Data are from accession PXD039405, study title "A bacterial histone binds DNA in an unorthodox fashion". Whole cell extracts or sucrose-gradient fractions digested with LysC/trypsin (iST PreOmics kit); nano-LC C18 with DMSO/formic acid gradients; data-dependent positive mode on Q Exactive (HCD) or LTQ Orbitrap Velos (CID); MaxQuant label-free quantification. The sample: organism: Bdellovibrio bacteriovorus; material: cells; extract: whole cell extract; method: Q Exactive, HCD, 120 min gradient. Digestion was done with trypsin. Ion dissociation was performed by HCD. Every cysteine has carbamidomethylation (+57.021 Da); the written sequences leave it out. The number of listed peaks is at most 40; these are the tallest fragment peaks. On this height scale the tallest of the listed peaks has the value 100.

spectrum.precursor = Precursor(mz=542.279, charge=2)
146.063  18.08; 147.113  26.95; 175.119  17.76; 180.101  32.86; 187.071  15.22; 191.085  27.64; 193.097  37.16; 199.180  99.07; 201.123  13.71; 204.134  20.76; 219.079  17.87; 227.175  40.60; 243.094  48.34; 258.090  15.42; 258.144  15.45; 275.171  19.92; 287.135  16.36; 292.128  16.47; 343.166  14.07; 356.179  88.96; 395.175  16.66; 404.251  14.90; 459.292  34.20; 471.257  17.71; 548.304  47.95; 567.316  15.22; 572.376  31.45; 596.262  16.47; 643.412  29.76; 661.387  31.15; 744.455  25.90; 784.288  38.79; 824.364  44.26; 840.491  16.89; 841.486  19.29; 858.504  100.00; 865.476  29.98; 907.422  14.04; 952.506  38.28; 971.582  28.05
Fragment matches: y1 147.113, y2 204.134, y4 404.251, y6 548.304, y7 661.387, y9 865.476, y10 952.506, b2 219.079, b3-H2O 258.090, a2 191.085, internal LGS 258.144, internal SGF 292.128
Rank 1: MSGFLGSTVGK
Assignment confidence: firm, 99%
Calculated mass: 1082.5430 Da
Bond coverage: 7 of 10
Residues whose order the peaks leave open: G3-F4, G6-S7, T8-V9
Apparently also in the isolation window: ILNTALALQK, charge 2, m/z 542.84; its peaks: b2 227.175, y2 275.171, y4 459.292, y5 572.376, y6 643.412, y7 744.455, y8 858.504, y9 971.582